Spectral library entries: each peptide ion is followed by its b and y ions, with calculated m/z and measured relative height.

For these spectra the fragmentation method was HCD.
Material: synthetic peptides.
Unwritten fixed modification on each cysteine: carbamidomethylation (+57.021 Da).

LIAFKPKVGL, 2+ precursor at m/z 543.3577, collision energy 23
132.1019 15 y1
189.1234 87 y2
227.1754 615 b2
288.1918 47 y3
298.2125 243 b3
321.2209 13 y6^2
394.7551 48 y7^2
399.7654 3 b7^2
416.2867 7 y4
430.2737 999 y8^2
445.2809 77 b4
449.2997 75 b8^2
477.8104 41 b9^2
486.8157 389 y9^2
513.3395 352 y5
573.3759 36 b5
641.4344 129 y6
670.4286 3 b6
788.5029 158 y7
798.5236 30 b7
859.5400 605 y8
897.5920 32 b8
954.6135 4 b9
972.6241 19 y9

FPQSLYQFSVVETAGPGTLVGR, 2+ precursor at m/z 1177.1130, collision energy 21
232.1404 568 y2
573.3031 282 b5
699.4148 333 y7
736.3665 308 b6
756.4363 987 y8
827.4734 444 y9
864.4250 226 b7
928.5211 476 y10
1011.4935 316 b8
1055.0524 260 y20^2
1057.5636 803 y11
1156.6321 999 y12
1197.5939 391 b10
1255.7004 285 y13
1296.6624 338 b11
1342.7325 494 y14
1425.7048 230 b12
1489.8009 529 y15
1597.7897 248 b14
1617.8595 443 y16
1654.8112 255 b15
1780.9229 334 y17

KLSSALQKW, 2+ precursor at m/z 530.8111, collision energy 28
205.0972 815 y1
242.1863 419 b2
300.6894 24 b6^2
329.2183 148 b3
333.1921 999 y2
364.7187 26 b7^2
410.2216 5 y7^2
416.2504 53 b4
428.7662 158 b8^2
461.2507 186 y3
466.7636 12 y8^2
487.2875 163 b5
574.3348 114 y4
600.3715 506 b6
645.3719 76 y5
728.4301 820 b7
732.4039 133 y6
819.4359 856 y7
856.5251 451 b8
932.5200 461 y8

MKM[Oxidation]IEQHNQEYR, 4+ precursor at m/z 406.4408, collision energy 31
175.1190 450 y1
260.1427 130 b2
338.1823 999 y2
355.1668 30 y5^2
407.1781 147 b3
423.6963 265 y6^2
457.7148 50 b7^2
467.2249 371 y3
487.7256 49 y7^2
497.9052 270 y11^3
514.7363 100 b8^2
520.2622 49 b4
552.2469 97 y8^2
578.7655 23 b9^2
595.2834 269 y4
608.7889 147 y9^2
649.3048 19 b5
682.3066 98 y10^2
709.3264 495 y5
777.3633 24 b6
846.3853 117 y6
1103.4865 22 y8

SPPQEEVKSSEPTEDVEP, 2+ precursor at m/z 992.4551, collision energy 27
116.0706 160 y1
185.0921 160 b2
245.1132 90 y2
539.2460 85 b5
668.2886 153 b6
763.3545 108 b14^2
767.3570 158 b7
786.3516 120 y7
820.8679 876 b15^2
870.4022 458 b16^2
934.9235 999 b17^2
1198.5586 433 b11
1217.5532 150 y11
1739.7970 128 b16

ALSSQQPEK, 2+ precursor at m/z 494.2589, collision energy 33
147.1128 153 y1
185.1284 211 b2
272.1605 34 b3
276.1554 30 y2
373.2082 577 y3
501.2667 47 y4
629.3253 65 y5
716.3574 189 y6
803.3893 999 y7
916.4734 24 y8

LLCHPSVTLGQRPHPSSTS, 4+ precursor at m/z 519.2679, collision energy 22
106.0499 36 y1
207.0975 7 y2
227.1754 133 b2
294.1296 6 y3
354.6785 8 b6^2
387.2061 8 b3
478.2144 76 y5
517.6022 197 y15^3
524.2650 56 b4
527.2573 23 y10^2
532.9525 65 b14^3
563.2885 27 y16^3
583.7993 8 y11^2
594.3140 34 b16^3
616.6321 999 y17^3
623.3247 46 b17^3
634.3231 34 y12^2
654.3268 388 y18^3
657.0073 52 b18^3
683.8573 19 y13^2
775.8997 110 y15^2
798.9250 7 b14^2

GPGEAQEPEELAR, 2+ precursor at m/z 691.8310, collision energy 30
155.0815 332 b2
175.1190 241 y1
212.1030 235 b3
246.1561 68 y2
341.1456 349 b4
412.1827 162 b5
540.2413 93 b6
617.3253 65 y5
669.2839 127 b7
714.3781 999 y6
843.4207 433 y7
971.4792 454 y8
1042.5164 523 y9
1171.5590 75 y10
1228.5804 159 y11

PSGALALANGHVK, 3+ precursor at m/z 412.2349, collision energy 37
147.1128 427 y1
185.0921 248 b2
242.1135 429 b3
246.1812 151 y2
313.1506 999 b4
383.2401 116 y3
405.2350 85 y8^2
426.2347 546 b5
440.2616 235 y4
497.2718 440 b6
554.3045 342 y5
610.3559 67 b7
625.3416 541 y6
738.4257 115 y7

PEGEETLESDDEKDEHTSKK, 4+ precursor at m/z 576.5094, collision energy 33
147.1128 121 y1
227.1026 161 b2
275.2078 58 y2
284.1241 99 b3
300.6768 28 y5^2
362.2398 74 y3
365.1981 110 y6^2
406.1983 12 y10^3
413.1667 236 b4
422.7116 17 y7^2
444.5406 17 y11^3
463.2875 135 y4
473.5513 116 y12^3
486.7591 57 y8^2
516.5655 43 y13^3
542.2093 301 b5
551.2804 158 y9^2
554.2602 46 y14^3
600.3464 57 y5
608.7938 217 y10^2
643.2570 585 b6
666.3073 224 y11^2
709.8234 999 y12^2
719.6416 22 b19^3
729.3890 73 y6
756.3410 283 b7
774.3446 796 y13^2
787.8207 63 b14^2
830.8867 178 y14^2
844.4159 104 y7
881.4105 90 y15^2
885.3836 57 b8
945.9318 46 y16^2
972.5109 37 y8
1101.5535 22 y9